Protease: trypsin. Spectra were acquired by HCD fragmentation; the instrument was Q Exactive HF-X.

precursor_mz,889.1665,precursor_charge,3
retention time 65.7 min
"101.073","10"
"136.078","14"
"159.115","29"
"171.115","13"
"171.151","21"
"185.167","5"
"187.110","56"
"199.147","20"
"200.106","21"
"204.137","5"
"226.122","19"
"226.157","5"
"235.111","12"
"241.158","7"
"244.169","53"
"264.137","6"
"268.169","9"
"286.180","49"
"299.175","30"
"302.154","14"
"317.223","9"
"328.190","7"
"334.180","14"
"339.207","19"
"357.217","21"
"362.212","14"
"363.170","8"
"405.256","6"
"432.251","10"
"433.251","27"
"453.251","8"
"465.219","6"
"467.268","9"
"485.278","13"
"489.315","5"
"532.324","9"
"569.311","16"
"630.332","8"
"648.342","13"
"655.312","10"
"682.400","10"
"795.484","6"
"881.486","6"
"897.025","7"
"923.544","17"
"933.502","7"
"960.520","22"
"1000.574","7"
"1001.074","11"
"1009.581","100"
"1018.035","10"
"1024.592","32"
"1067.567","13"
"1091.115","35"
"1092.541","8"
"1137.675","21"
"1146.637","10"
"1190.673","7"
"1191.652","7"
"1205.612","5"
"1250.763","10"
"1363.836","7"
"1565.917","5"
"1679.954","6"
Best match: SVVAQYPQLNSDLLITGALLHDLGK
Reliability: very strong
Mods: none
Calculated mass: 2664.4487 Da
Precursor error: +10.9 ppm
Intensity explained: 72%
Backbone bonds with an ion: 18 of 24
Measured neutral mass: 2664.478 Da
Residues the ladder does not order: S1-V2, P7-Q8, S11-L13, G17-A18, G24-K25
Annotated peaks: 204.137: y(2)+ +GK, 317.223: y(3)+ +L, 159.115: y(3)++, 432.251: y(4)+ +D, 569.311: y(5)+ +H, 682.400: y(6)+ +L, 795.484: y(7)+ +L, 923.544: y(9)+ +GA, 1024.592: y(10)+ +T, 1137.675: y(11)+ +I, 1250.763: y(12)+ +L, 1565.917: y(15)+ +SDL, 1679.954: y(16)+ +N, 897.025: y(17)++ +L, 1009.581: y(19)++ +PQ, 1091.115: y(20)++ +Y, 1190.673: y(22)++ +AQ, 187.110: b(2)+ +SV, 286.180: b(3)+ +V, 357.217: b(4)+ +A, 485.278: b(5)+ +Q, 648.342: b(6)+ +Y, 1000.574: y(19)-H2O++, 1001.074: y(19)-NH3++, 1146.637: y(21)-NH3++, 268.169: b(3)-H2O+, 339.207: b(4)-H2O+, 467.268: b(5)-H2O+, 630.332: b(6)-H2O+, 171.115: internal VA, 171.151: internal VV-CO, 199.147: internal VV, 200.106: internal AQ, 226.122: internal PQ, 299.175: internal VAQ, 363.170: internal AQY, 453.251: internal PQLN, 655.312: internal PQLNSD, 101.073: imm. Q, 136.078: imm. Y